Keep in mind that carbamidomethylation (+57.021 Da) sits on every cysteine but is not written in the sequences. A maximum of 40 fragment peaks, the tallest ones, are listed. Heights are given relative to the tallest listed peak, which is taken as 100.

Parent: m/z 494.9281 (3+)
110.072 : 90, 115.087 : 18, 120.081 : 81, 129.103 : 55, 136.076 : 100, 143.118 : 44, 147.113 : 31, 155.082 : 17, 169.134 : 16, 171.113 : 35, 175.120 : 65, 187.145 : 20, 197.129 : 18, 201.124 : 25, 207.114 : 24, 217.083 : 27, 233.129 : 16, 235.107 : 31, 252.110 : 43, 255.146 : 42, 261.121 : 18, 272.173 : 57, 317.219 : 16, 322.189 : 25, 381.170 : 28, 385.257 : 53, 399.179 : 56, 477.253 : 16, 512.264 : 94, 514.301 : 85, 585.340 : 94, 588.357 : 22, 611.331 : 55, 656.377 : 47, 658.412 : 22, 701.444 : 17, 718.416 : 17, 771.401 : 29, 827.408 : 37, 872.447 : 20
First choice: HNFLVTDAAEIPR (very high)
Modified residues: none; Precursor mass error: -0.1 ppm; Explained intensity: 65%; Bond coverage: 11 of 12; Protein: Acetolactate synthase (ilvB2, A0ABY3YXL5); Residues: 154-166; Taxon: Streptomyces rimosus
Fragment matches:
110.072,imm. H
120.081,imm. F
175.120,y1+
201.124,VT internal
217.083,TD internal
252.110,b2+
255.146,y2-NH3+
272.173,y2+
381.170,b3-H2O+
385.257,y3+
399.179,b3+
477.253,y9-H2O++
512.264,b4+
514.301,y4+
585.340,y5+
611.331,b5+
656.377,y6+
771.401,y7+
827.408,b7+
872.447,y8+

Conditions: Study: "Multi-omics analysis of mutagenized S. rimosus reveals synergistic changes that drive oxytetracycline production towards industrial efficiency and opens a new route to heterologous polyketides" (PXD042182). Species: Streptomyces rimosus subsp. rimosus. Experimental condition: material: cells. Peptides were generated by digestion with trypsin. The peptides were measured on Q Exactive HF. Processing: isotope clusters collapsed and converted to charge 1; other peaks left as measured.